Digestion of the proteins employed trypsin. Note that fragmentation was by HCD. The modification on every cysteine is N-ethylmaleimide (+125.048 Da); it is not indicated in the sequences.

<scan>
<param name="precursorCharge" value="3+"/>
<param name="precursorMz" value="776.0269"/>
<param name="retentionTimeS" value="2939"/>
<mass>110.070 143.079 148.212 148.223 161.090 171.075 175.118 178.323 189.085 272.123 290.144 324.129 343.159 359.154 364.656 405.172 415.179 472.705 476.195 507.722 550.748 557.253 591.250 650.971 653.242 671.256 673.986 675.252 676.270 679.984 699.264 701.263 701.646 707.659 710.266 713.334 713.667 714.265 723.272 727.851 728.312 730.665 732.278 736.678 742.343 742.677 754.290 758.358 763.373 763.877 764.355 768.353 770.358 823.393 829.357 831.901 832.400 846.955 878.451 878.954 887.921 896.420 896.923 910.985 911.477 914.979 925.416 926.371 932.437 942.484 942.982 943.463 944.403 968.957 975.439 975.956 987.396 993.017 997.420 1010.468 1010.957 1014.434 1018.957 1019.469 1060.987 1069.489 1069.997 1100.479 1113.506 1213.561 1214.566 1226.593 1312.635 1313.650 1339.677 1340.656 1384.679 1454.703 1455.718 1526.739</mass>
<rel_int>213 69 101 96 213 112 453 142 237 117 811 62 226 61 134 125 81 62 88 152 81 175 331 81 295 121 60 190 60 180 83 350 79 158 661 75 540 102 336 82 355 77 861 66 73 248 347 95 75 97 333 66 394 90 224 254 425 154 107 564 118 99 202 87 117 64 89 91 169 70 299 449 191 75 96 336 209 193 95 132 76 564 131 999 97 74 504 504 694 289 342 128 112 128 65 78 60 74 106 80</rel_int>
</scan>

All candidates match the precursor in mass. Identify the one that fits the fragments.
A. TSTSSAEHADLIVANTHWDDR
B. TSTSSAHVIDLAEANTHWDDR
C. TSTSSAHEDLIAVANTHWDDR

The peptide is TSTSSAEHADLIVANTHWDDR (A). Counting the matched b and y ions gives 27 for A, 15 for B and 19 for C.

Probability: 99%
Fragment ions: 290.144 is y2 | 1113.506 is y9 | 1014.434 is y8 | 1100.479 is b11 | 175.118 is y1 | 832.400 is y14^2+ 13C | 770.358 is p-NH3^3+ | 728.312 is y5 | 1214.566 is b12 13C | 591.250 is y4 | 1213.561 is b12 | 831.901 is y14^2+ | 189.085 is b2 | 829.357 is y6 | 161.090 is a2 | 110.070 is H immonium | 987.396 is b10 | 896.923 is y15^2+ 13C | 557.253 is y9^2+ | 507.722 is y8^2+ | 364.656 is y5^2+ | 1010.468 is b19-NH3^2+ | 1018.957 is b19^2+ | 1226.593 is y10 | 1313.650 is b13 13C | 405.172 is y3 | 887.921 is y15-NH3^2+ | 272.123 is b3-H2O | 171.075 is b2-H2O | 1312.635 is b13 | 1455.718 is y12 13C | 896.420 is y15^2+ | 763.877 is y13^2+ 13C | 1060.987 is y19-NH3^2+ | 997.420 is y8-NH3 | 926.371 is y7-NH3 | 823.393 is y14-NH3^2+ | 727.851 is y12^2+ | 550.748 is b11^2+ | 415.179 is y6^2+ | 763.373 is y13^2+ | 713.334 is y19^3+ | 1069.489 is y19^2+ | 1454.703 is y12 | 742.343 is y20^3+ | 1339.677 is y11 | 324.129 is internal HAD | 359.154 is b4-H2O